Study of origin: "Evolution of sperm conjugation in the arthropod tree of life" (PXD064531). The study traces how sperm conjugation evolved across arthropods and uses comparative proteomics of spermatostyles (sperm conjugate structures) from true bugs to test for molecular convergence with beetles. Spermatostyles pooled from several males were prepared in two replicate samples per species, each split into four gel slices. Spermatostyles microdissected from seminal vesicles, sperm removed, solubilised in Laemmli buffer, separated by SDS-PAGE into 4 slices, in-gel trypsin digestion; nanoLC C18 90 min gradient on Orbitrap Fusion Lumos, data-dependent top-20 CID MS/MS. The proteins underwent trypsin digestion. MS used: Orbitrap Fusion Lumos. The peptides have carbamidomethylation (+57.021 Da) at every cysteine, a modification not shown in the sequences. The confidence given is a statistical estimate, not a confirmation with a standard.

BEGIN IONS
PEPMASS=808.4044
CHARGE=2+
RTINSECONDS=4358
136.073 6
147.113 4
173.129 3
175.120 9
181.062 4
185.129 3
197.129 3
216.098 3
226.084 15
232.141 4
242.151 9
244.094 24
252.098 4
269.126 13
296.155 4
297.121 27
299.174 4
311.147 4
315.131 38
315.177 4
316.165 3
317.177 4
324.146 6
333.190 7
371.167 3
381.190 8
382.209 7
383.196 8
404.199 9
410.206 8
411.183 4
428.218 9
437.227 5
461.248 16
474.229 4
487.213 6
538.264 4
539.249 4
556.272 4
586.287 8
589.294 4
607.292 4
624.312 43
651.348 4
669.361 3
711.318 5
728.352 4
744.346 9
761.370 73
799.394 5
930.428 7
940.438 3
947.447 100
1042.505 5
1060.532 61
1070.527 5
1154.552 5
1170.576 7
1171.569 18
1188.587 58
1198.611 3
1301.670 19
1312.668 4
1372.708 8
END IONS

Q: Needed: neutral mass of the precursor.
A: With 1.00728 as the proton mass, (m/z − 1.00728) × 2 = 1614.794 Da.

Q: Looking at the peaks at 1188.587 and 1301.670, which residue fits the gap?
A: gap=113.083; residue=leucine or isoleucine (L/I); residue mass=113.084

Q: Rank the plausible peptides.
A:
  ENALQLWHYQTGR, probability 99%

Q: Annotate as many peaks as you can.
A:
imm Y	136.073
y1+	175.120
AL internal	185.129
a2+	216.098
b2-H2O+	226.084
y2+	232.141
LQ internal	242.151
b2+	244.094
b3-H2O+	297.121
NAL internal	299.174
b3+	315.131
y3-H2O+	315.177
y3-NH3+	316.165
WH internal	324.146
y3+	333.190
y6++	381.190
b4-H2O+	410.206
b4-NH3+	411.183
b4+	428.218
y4+	461.248
y7++	474.229
WHY internal	487.213
b5-H2O+	538.264
b5-NH3+	539.249
b5+	556.272
y9-NH3++	586.287
y5-NH3+	607.292
y5+	624.312
y10++	651.348
b6+	669.361
y6-NH3+	744.346
y6+	761.370
precursor-H2O++	799.394
y7-NH3+	930.428
y7+	947.447
y8-H2O+	1042.505
y8+	1060.532
y9-H2O+	1170.576
y9-NH3+	1171.569
y9+	1188.587
y10+	1301.670
y11+	1372.708

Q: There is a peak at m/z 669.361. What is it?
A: The ion observed at m/z 669.361 is b6+. It represents the first 6 residues (ENALQL), charge 1+.